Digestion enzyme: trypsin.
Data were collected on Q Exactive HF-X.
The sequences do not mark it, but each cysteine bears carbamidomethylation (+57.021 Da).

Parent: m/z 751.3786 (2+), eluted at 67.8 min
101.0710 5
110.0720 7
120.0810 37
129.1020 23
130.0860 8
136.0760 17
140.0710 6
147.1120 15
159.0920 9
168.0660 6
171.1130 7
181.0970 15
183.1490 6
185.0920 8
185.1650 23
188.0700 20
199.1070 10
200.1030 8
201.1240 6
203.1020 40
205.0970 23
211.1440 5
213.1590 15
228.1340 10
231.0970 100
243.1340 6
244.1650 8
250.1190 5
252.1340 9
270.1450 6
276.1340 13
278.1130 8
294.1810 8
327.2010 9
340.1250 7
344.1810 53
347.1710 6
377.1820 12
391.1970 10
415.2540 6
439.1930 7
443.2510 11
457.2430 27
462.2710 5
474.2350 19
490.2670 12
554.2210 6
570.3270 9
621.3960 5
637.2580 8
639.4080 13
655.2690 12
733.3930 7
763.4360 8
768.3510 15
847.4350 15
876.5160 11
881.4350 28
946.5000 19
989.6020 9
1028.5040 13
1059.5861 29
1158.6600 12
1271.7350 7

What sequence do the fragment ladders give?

For the precursor at m/z 751.3786 in charge state 2+, the neutral mass is 1500.743 Da.

The y series is read from the C-terminus and starts from water plus a proton (19.018):
y1 205.0970: +186.0792 = W
y2 276.1340: +71.0370 = A
y3 377.1820: +101.0480 = T
y4 474.2350: +97.0530 = P
Subtracting the last y ion from MH+: 1027.51 = an unread stretch

Stepping through the b ions from the N-terminus, beginning from a proton (1.007):
b? 340.1250: +339.1177 = an unread stretch
b? 439.1930: +99.0680 = V
b? 554.2210: +115.0280 = D
b? 655.2690: +101.0480 = T
b? 768.3510: +113.0820 = L/I
b? 881.4350: +113.0840 = L/I
b? 1028.5040: +147.0690 = F

These singly charged ions give only part of the sequence: [gap 339.1177]VDTLLFPTAW. Any L could be I.

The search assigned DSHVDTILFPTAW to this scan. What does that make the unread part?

339.1177 Da is DSH, whose residues add up to 339.118.
Total: 1500.725 Da calculated, 1500.743 Da from the precursor.

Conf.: strong, 90%
Annotation:
110.0720	Imm-H
120.0810	Imm-F
159.0920	Imm-W
205.0970	y1
252.1340	internal-PTA-H2O
270.1450	internal-PTA
276.1340	y2
340.1250	b3
377.1820	y3
439.1930	b4
443.2510	internal-DTIL
474.2350	y4
554.2210	b5
637.2580	b6-H2O
655.2690	b6
768.3510	b7
881.4350	b8
1028.5040	b9